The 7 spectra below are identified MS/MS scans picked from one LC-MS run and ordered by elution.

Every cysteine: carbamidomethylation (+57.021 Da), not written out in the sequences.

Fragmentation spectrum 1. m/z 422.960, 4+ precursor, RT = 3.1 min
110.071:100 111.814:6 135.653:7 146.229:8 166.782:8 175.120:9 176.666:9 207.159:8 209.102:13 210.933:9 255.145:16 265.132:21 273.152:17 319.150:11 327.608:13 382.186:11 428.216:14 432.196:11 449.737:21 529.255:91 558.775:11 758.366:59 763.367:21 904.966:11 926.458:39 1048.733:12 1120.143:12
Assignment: HAQVHAGGPAPHPCPR, probability 99%
Formula: C72H109N27O19S
Precursor neutral mass: 1687.811 Da
Annotated peaks:
110.071 100 Imm-H
111.814 6 n/a
135.653 7 n/a
146.229 8 n/a
166.782 8 n/a
175.120 9 y1
176.666 9 n/a
207.159 8 n/a
209.102 13 b2
210.933 9 n/a
255.145 16 y2-NH3
265.132 21 y4^2
273.152 17 n/a
319.150 11 b3-H2O
327.608 13 n/a
382.186 11 y6^2
428.216 14 b9^2
432.196 11 y3
449.737 21 n/a
529.255 91 y4
558.775 11 y11^2
758.366 59 b8
763.367 21 y6
904.966 11 n/a
926.458 39 b10
1048.733 12 n/a
1120.143 12 n/a

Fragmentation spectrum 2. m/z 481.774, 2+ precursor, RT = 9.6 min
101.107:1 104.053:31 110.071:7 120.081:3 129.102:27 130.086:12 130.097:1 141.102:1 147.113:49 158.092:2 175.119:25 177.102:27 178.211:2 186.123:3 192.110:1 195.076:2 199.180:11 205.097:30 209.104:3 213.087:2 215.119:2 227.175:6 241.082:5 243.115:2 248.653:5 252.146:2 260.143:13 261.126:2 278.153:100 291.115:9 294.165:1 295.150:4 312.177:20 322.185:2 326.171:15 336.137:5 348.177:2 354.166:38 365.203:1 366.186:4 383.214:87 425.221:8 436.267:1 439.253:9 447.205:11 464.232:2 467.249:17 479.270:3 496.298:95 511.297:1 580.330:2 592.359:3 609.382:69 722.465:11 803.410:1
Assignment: [-17.0265]-QEILLAHR, probability 99%
Formula: C43H71N13O12
Precursor neutral mass: 961.533 Da
Annotated peaks:
101.107 1 n/a
104.053 31 n/a
110.071 7 Imm-H
120.081 3 n/a
129.102 27 n/a
130.086 12 n/a
130.097 1 n/a
141.102 1 n/a
147.113 49 n/a
158.092 2 y1-NH3
175.119 25 y1
177.102 27 n/a
178.211 2 n/a
186.123 3 n/a
192.110 1 n/a
195.076 2 n/a
199.180 11 int. IL-CO
205.097 30 n/a
209.104 3 int. AH
213.087 2 a2
215.119 2 n/a
227.175 6 int. IL
241.082 5 b2
243.115 2 n/a
248.653 5 y4^2
252.146 2 n/a
260.143 13 n/a
261.126 2 n/a
278.153 100 n/a
291.115 9 n/a
294.165 1 y2-H2O
295.150 4 y2-NH3
312.177 20 y2
322.185 2 int. LAH
326.171 15 a3
336.137 5 n/a
348.177 2 n/a
354.166 38 b3
365.203 1 y3-H2O
366.186 4 y3-NH3
383.214 87 y3
425.221 8 n/a
436.267 1 n/a
439.253 9 a4
447.205 11 n/a
464.232 2 n/a
467.249 17 b4
479.270 3 y4-NH3
496.298 95 y4
511.297 1 n/a
580.330 2 b5
592.359 3 y5-NH3
609.382 69 y5
722.465 11 y6
803.410 1 n/a

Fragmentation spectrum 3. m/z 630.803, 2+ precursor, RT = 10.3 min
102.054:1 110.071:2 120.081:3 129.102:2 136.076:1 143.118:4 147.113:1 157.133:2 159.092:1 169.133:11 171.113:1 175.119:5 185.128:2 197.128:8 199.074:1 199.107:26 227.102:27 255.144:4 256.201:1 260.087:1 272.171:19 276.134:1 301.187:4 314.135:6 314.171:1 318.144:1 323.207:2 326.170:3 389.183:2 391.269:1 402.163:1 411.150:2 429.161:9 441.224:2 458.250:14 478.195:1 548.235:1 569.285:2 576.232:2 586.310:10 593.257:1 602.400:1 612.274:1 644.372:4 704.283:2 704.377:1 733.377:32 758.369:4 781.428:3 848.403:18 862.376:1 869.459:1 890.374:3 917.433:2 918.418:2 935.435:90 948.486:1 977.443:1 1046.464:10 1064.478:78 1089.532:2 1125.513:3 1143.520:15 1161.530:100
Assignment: VPESDFQWPR, probability 99%
Formula: C58H81N15O17
Precursor neutral mass: 1259.591 Da
Annotated peaks:
102.054 1 Imm-E
110.071 2 n/a
120.081 3 Imm-F
129.102 2 n/a
136.076 1 n/a
143.118 4 n/a
147.113 1 n/a
157.133 2 n/a
159.092 1 Imm-W
169.133 11 a2
171.113 1 n/a
175.119 5 y1
185.128 2 n/a
197.128 8 b2
199.074 1 n/a
199.107 26 int. PE-CO
227.102 27 int. PE
255.144 4 y2-NH3
256.201 1 n/a
260.087 1 n/a
272.171 19 y2
276.134 1 int. FQ
301.187 4 n/a
314.135 6 int. PES
314.171 1 n/a
318.144 1 n/a
323.207 2 n/a
326.170 3 b3
389.183 2 n/a
391.269 1 n/a
402.163 1 n/a
411.150 2 n/a
429.161 9 int. PESD
441.224 2 y3-NH3
458.250 14 y3
478.195 1 int. SDFQ
548.235 1 n/a
569.285 2 y4-NH3
576.232 2 int. PESDF
586.310 10 y4
593.257 1 n/a
602.400 1 n/a
612.274 1 n/a
644.372 4 n/a
704.283 2 int. PESDFQ
704.377 1 n/a
733.377 32 y5
758.369 4 n/a
781.428 3 n/a
848.403 18 y6
862.376 1 n/a
869.459 1 n/a
890.374 3 n/a
917.433 2 y7-H2O
918.418 2 n/a
935.435 90 y7
948.486 1 n/a
977.443 1 n/a
1046.464 10 y8-H2O
1064.478 78 y8
1089.532 2 n/a
1125.513 3 n/a
1143.520 15 y9-H2O
1161.530 100 y9

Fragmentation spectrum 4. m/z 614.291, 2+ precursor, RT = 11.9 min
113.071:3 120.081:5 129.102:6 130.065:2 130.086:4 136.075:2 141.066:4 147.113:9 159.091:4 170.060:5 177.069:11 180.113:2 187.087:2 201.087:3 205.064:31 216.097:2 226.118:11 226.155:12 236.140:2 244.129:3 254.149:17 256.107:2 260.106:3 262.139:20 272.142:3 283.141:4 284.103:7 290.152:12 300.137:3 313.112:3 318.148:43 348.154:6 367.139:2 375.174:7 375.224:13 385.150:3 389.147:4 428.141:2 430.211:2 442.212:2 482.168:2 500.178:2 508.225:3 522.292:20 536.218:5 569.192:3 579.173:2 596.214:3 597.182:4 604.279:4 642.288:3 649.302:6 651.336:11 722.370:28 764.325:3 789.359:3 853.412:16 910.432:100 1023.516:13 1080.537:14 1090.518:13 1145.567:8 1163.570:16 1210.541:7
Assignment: M[+15.9949]GIGMAEFLDK, probability 99%
Formula: C53H86N12O17S2
Precursor neutral mass: 1226.567 Da
Annotated peaks:
113.071 3 n/a
120.081 5 Imm-F
129.102 6 y1-H2O
130.065 2 n/a
130.086 4 y1-NH3
136.075 2 n/a
141.066 4 b2-CH4SO
147.113 9 y1
159.091 4 n/a
170.060 5 n/a
177.069 11 a2
180.113 2 n/a
187.087 2 n/a
201.087 3 int. AE
205.064 31 b2
216.097 2 n/a
226.118 11 n/a
226.155 12 n/a
236.140 2 n/a
244.129 3 y2-H2O
254.149 17 b3-CH4SO
256.107 2 n/a
260.106 3 int. GMA
262.139 20 y2
272.142 3 n/a
283.141 4 n/a
284.103 7 n/a
290.152 12 a3
300.137 3 b3-H2O
313.112 3 n/a
318.148 43 b3
348.154 6 int. AEF
367.139 2 n/a
375.174 7 n/a
375.224 13 y3
385.150 3 n/a
389.147 4 int. GMAE
428.141 2 n/a
430.211 2 n/a
442.212 2 b5-CH4SO
482.168 2 n/a
500.178 2 n/a
508.225 3 n/a
522.292 20 y4
536.218 5 n/a
569.192 3 n/a
579.173 2 n/a
596.214 3 n/a
597.182 4 n/a
604.279 4 n/a
642.288 3 b7-CH4SO
649.302 6 n/a
651.336 11 y5
722.370 28 y6
764.325 3 n/a
789.359 3 b8-CH4SO
853.412 16 y7
910.432 100 y8
1023.516 13 y9
1080.537 14 y10
1090.518 13 n/a
1145.567 8 n/a
1163.570 16 n/a
1210.541 7 n/a

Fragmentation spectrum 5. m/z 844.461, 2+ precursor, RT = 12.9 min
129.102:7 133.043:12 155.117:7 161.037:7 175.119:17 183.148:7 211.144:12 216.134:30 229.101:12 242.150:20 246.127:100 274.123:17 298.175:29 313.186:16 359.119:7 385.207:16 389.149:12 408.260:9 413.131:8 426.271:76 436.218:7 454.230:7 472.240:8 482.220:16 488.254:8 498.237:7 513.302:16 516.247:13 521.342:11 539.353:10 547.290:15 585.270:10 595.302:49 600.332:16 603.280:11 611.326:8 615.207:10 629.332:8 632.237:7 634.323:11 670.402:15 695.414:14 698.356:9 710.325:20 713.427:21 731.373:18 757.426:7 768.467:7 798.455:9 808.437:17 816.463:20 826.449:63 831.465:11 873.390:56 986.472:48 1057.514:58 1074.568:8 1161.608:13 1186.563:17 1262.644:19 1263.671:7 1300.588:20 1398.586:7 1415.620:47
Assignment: LQALTSGWSVAASLQR, probability 90%
Formula: C74H122N22O23
Precursor neutral mass: 1686.907 Da
Annotated peaks:
129.102 7 n/a
133.043 12 n/a
155.117 7 n/a
161.037 7 n/a
175.119 17 y1
183.148 7 n/a
211.144 12 n/a
216.134 30 n/a
229.101 12 n/a
242.150 20 b2
246.127 100 n/a
274.123 17 n/a
298.175 29 n/a
313.186 16 b3
359.119 7 n/a
385.207 16 n/a
389.149 12 n/a
408.260 9 b4-H2O
413.131 8 n/a
426.271 76 b4
436.218 7 n/a
454.230 7 n/a
472.240 8 n/a
482.220 16 n/a
488.254 8 n/a
498.237 7 n/a
513.302 16 n/a
516.247 13 n/a
521.342 11 n/a
539.353 10 n/a
547.290 15 n/a
585.270 10 n/a
595.302 49 n/a
600.332 16 n/a
603.280 11 n/a
611.326 8 n/a
615.207 10 n/a
629.332 8 n/a
632.237 7 n/a
634.323 11 n/a
670.402 15 n/a
695.414 14 n/a
698.356 9 n/a
710.325 20 n/a
713.427 21 n/a
731.373 18 n/a
757.426 7 n/a
768.467 7 n/a
798.455 9 n/a
808.437 17 n/a
816.463 20 n/a
826.449 63 n/a
831.465 11 y8
873.390 56 n/a
986.472 48 n/a
1057.514 58 n/a
1074.568 8 y10
1161.608 13 y11
1186.563 17 n/a
1262.644 19 y12
1263.671 7 n/a
1300.588 20 n/a
1398.586 7 n/a
1415.620 47 n/a

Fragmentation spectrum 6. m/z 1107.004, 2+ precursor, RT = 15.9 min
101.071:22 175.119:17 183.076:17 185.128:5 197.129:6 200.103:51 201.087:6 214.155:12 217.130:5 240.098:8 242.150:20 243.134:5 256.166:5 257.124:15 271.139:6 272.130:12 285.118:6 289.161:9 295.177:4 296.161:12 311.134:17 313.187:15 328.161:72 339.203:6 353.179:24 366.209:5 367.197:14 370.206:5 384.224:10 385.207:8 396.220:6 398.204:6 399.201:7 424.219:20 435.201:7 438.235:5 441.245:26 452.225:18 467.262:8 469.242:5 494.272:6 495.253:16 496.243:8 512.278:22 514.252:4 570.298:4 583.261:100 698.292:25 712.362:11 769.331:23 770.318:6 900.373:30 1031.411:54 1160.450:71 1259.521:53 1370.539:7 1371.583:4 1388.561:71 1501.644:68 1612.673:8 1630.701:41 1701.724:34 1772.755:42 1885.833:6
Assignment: AQQLAAELEVEMMADMYNR, probability 99%
Formula: C92H149N25O32S3
Precursor neutral mass: 2211.993 Da
Annotated peaks:
101.071 22 Imm-Q
175.119 17 y1
183.076 17 b2-NH3
185.128 5 int. LA
197.129 6 n/a
200.103 51 b2
201.087 6 int. AE
214.155 12 int. QL-CO
217.130 5 n/a
240.098 8 n/a
242.150 20 int. QL
243.134 5 int. EL
256.166 5 int. LAA
257.124 15 int. QQ
271.139 6 n/a
272.130 12 n/a
285.118 6 n/a
289.161 9 y2
295.177 4 n/a
296.161 12 n/a
311.134 17 b3-NH3
313.187 15 int. QLA
328.161 72 b3
339.203 6 n/a
353.179 24 n/a
366.209 5 n/a
367.197 14 n/a
370.206 5 int. QQL
384.224 10 int. QLAA
385.207 8 int. LAAE
396.220 6 n/a
398.204 6 n/a
399.201 7 n/a
424.219 20 b4-NH3
435.201 7 y3-NH3
438.235 5 n/a
441.245 26 b4
452.225 18 y3
467.262 8 n/a
469.242 5 n/a
494.272 6 b5-H2O
495.253 16 b5-NH3
496.243 8 n/a
512.278 22 b5
514.252 4 n/a
570.298 4 n/a
583.261 100 y4
698.292 25 y5
712.362 11 b7
769.331 23 y6
770.318 6 n/a
900.373 30 y7
1031.411 54 y8
1160.450 71 y9
1259.521 53 y10
1370.539 7 n/a
1371.583 4 n/a
1388.561 71 y11
1501.644 68 y12
1612.673 8 y13-H2O
1630.701 41 y13
1701.724 34 y14
1772.755 42 y15
1885.833 6 y16

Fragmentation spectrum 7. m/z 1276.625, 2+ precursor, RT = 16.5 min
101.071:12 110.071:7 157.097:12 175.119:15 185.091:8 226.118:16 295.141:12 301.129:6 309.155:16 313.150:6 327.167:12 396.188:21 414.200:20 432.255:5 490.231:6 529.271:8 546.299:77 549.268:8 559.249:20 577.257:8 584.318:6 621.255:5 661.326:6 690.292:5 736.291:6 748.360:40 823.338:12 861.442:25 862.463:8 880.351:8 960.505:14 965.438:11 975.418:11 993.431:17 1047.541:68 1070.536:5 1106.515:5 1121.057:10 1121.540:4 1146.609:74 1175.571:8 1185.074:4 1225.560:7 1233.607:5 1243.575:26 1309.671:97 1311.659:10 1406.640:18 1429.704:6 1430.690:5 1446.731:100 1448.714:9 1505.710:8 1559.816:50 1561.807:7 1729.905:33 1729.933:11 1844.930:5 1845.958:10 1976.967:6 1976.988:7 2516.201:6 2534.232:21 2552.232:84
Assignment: SPQTYMDGLLHYVSVISDNSGLR, probability 99%
Formula: C111H174N30O37S
Precursor neutral mass: 2551.235 Da
Annotated peaks:
101.071 12 Imm-Q
110.071 7 Imm-H
157.097 12 a2
175.119 15 y1
185.091 8 b2
226.118 16 int. PQ
295.141 12 b3-H2O
301.129 6 int. HY
309.155 16 int. PQT-H2O
313.150 6 b3
327.167 12 int. PQT
396.188 21 b4-H2O
414.200 20 b4
432.255 5 y4
490.231 6 int. PQTY
529.271 8 y5-NH3
546.299 77 y5
549.268 8 a5
559.249 20 b5-H2O
577.257 8 b5
584.318 6 n/a
621.255 5 n/a
661.326 6 y6
690.292 5 b6-H2O
736.291 6 int. PQTYMD
748.360 40 y7
823.338 12 n/a
861.442 25 y8
862.463 8 n/a
880.351 8 b8
960.505 14 y9
965.438 11 a9
975.418 11 b9-H2O
993.431 17 b9
1047.541 68 y10
1070.536 5 n/a
1106.515 5 b10
1121.057 10 n/a
1121.540 4 n/a
1146.609 74 y11
1175.571 8 y21-H2O^2
1185.074 4 n/a
1225.560 7 b11-H2O
1233.607 5 n/a
1243.575 26 b11
1309.671 97 y12
1311.659 10 n/a
1406.640 18 b12
1429.704 6 y13-NH3
1430.690 5 n/a
1446.731 100 y13
1448.714 9 n/a
1505.710 8 b13
1559.816 50 y14
1561.807 7 n/a
1729.905 33 n/a
1729.933 11 y16
1844.930 5 y17
1845.958 10 n/a
1976.967 6 n/a
1976.988 7 n/a
2516.201 6 n/a
2534.232 21 n/a
2552.232 84 precursor

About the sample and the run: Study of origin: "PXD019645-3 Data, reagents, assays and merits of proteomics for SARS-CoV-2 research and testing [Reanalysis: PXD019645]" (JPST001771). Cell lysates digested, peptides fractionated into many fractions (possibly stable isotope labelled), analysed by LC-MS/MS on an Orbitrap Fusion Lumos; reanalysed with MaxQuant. Sample details: material: cells. The digestion used trypsin. The instrument used was Orbitrap Fusion Lumos.